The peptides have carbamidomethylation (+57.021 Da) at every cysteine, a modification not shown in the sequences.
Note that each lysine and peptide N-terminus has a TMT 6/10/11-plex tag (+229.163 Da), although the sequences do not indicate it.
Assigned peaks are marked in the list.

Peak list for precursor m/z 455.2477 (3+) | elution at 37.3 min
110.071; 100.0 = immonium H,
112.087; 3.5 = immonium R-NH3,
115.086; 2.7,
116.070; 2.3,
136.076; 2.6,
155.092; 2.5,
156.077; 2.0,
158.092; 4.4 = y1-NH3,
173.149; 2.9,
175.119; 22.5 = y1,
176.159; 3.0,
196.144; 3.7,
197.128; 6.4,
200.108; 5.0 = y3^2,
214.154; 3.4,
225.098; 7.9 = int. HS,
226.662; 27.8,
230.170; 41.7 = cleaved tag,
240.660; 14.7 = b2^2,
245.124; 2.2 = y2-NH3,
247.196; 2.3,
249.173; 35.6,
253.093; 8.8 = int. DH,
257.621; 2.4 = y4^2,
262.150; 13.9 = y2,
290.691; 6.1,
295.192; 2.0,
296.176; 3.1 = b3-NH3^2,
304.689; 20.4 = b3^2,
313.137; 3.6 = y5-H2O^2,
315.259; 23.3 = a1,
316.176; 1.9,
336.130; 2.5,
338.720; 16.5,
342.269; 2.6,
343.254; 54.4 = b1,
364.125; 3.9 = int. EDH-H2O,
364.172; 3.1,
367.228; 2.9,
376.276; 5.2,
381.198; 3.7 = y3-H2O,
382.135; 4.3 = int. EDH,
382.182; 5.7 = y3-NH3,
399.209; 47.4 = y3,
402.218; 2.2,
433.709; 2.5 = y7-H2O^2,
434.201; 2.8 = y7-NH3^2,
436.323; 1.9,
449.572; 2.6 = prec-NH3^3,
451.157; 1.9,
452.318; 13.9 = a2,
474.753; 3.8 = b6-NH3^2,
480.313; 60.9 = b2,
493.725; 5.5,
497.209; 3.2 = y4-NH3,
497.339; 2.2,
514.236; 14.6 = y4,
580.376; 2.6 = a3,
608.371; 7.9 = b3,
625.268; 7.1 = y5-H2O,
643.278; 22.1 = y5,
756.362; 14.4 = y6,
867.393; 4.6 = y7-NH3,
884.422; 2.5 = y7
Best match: IHQLEDHSR (firm, 99%)
Molecular formula: C55[13C]4H95N18[15N]O18
Precursor mass error: +0.4 ppm
Matched intensity: 79%
Bond coverage: 8 of 8
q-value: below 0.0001
Protein: Titin (sls, Q9I7U4)
Protein positions: 1801-1809
Protein's organism: Drosophila melanogaster

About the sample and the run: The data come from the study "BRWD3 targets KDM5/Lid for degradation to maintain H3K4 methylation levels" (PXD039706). Biological source: Drosophila melanogaster. The sample: material: embryos; time: 18-24 h after egg laying; extract: anti-HA immunoprecipitation; mixed conditions: BRWD3-HA IP and Oregon-R control IP, 3 replicates each. Protease: trypsin. The fragmentation method was HCD, and the measurements were made on Orbitrap Fusion.